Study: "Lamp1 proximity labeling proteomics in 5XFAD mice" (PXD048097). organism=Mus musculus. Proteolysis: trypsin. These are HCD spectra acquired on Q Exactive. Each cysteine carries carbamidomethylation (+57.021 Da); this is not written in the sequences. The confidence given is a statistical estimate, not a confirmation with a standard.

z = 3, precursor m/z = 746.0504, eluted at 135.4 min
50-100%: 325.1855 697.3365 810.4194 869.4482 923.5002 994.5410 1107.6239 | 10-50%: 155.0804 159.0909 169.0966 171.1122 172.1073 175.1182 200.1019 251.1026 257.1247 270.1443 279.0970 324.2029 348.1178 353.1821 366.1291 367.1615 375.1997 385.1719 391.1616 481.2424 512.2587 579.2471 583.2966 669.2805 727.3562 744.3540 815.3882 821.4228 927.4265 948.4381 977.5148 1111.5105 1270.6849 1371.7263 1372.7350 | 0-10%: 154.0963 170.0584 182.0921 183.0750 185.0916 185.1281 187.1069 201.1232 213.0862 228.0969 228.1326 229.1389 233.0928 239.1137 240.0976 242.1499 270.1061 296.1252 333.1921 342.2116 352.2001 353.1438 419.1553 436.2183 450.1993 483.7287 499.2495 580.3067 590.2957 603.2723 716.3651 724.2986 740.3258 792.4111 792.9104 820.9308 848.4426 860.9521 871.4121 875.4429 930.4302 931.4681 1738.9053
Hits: {"QAGIEPGPDTYLALLNAHAER": "confident, 99%"}
PTMs: none | Theoretical neutral mass: 2235.1284 Da | Backbone bonds with an ion: 16 of 20 | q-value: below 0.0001 | From protein: Leucine-rich PPR motif-containing protein, mitochondrial (Lrpprc, Q6PB66) | Position in protein: 259-279 | Organism: Mus musculus | Order not shown by the fragments: Q1-A2, I4-E5, P8-D9, A19-E20
Peak assignments: [(994.5410, "y9"), (697.3365, "y6"), (869.4482, "y16++"), (810.4194, "y7"), (923.5002, "y8"), (1107.6239, "y10"), (200.1019, "b2"), (367.1615, "int. PGPD"), (481.2424, "b5-H2O"), (175.1182, "y1"), (375.1997, "y3"), (512.2587, "y4"), (155.0804, "int. PG"), (1270.6849, "y11"), (353.1821, "b4-NH3"), (172.1073, "a2"), (1111.5105, "b11-H2O"), (1372.7350, "y12 M+1"), (1371.7263, "y12"), (583.2966, "y5"), (171.1122, "int. GI"), (257.1247, "b3"), (977.5148, "y9-NH3"), (948.4381, "b10-H2O"), (792.9104, "y14++ M+1"), (183.0750, "b2-NH3"), (242.1499, "int. AGI"), (931.4681, "b18++"), (499.2495, "b5"), (182.0921, "b2-H2O"), (270.1061, "int. GPD"), (820.9308, "y15++"), (185.0916, "int. PD-CO"), (239.1137, "b3-H2O"), (240.0976, "b3-NH3"), (185.1281, "int. LA"), (792.4111, "y14++"), (228.1326, "int. LN"), (352.2001, "b4-H2O"), (213.0862, "int. PD")]